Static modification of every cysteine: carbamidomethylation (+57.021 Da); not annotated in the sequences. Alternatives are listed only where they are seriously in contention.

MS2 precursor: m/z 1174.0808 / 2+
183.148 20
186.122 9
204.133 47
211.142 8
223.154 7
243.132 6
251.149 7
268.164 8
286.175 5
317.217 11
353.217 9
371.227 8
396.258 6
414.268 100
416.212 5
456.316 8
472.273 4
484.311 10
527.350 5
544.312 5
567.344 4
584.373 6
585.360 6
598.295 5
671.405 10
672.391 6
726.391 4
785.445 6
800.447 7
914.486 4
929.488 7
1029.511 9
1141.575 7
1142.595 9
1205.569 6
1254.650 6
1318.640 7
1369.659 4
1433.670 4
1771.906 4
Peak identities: y4 414.268, y2 204.133, internal-LP-CO 183.148, y3 317.217, b4 484.311, y7 671.405, b3-H2O 353.217, y11 1142.595, y2-H2O 186.122, y10 1029.511, internal-GLP 268.164, b3 371.227, internal-LP 211.142, a4 456.316, b7 800.447, b11 1318.640, b8 929.488, y4-H2O 396.258, b5 585.360, y6 584.373, b6 672.391, internal-LE 243.132, b10 1205.569, b11-CH4SO 1254.650, y8 785.445, y5 527.350, y9 914.486, b5-H2O 567.344, b12 1433.670
Hits:
- KLEITSQEM[Oxidation]EIDENSGLPIGK | near certain
Modifications: oxidation on M9; Calculated monoisotopic mass: 2346.1625 Da; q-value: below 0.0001; Organism: Flavobacterium johnsoniae; Neutral mass: 2346.147 Da

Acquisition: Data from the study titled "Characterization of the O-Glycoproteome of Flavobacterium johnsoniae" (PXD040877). organism=Flavobacterium johnsoniae UW101. Experimental condition: strain: UW101; material: soluble fraction; extract: SDS-PAGE gel bands, trypsin digest. Digested with trypsin. The mass spectrometer was Orbitrap Fusion Lumos.